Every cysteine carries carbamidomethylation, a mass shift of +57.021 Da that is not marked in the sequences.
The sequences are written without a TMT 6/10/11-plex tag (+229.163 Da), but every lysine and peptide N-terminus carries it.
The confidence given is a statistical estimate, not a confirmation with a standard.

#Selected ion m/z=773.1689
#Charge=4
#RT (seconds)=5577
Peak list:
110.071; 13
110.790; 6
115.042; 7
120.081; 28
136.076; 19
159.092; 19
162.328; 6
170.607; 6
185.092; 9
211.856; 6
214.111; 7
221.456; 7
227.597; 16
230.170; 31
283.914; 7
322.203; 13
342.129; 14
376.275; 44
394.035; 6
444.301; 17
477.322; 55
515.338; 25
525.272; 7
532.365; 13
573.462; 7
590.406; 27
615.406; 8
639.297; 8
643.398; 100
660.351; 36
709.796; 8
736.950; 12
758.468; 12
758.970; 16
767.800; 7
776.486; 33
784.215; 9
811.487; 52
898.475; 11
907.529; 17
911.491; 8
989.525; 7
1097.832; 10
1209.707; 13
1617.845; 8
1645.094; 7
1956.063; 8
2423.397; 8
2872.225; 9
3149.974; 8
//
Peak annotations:
376.275 y1
477.322 y2
590.406 y3
776.486 y4
907.529 y5
444.301 b2
515.338 b3
643.398 b4
811.487 b6
615.406 a4
185.092 int(PS)
342.129 int(PED)
639.297 int(PSPEDL)
159.092 imm. W
230.170 whole tag
Best hit: LTAQPAPSPEDLTLSMSTIMWLTK 90%
Modified residues: only the fixed ones
Molecular formula: C133[13C]8H231N29[15N]2O41S2
Calculated monoisotopic mass: 3088.6594 Da
Mass error: -4.2 ppm
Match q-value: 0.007
Measured neutral mass: 3088.646 Da

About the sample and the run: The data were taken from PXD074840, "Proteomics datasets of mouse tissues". Species sampled: Mus musculus. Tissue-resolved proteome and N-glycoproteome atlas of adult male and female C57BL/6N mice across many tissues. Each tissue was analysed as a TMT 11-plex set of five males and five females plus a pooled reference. Recorded for this sample: strain: C57BL/6N; sex: male and female mixed in TMT set. Protein cleavage by trypsin. MS instrument: Orbitrap Exploris 240 | fragmentation: HCD.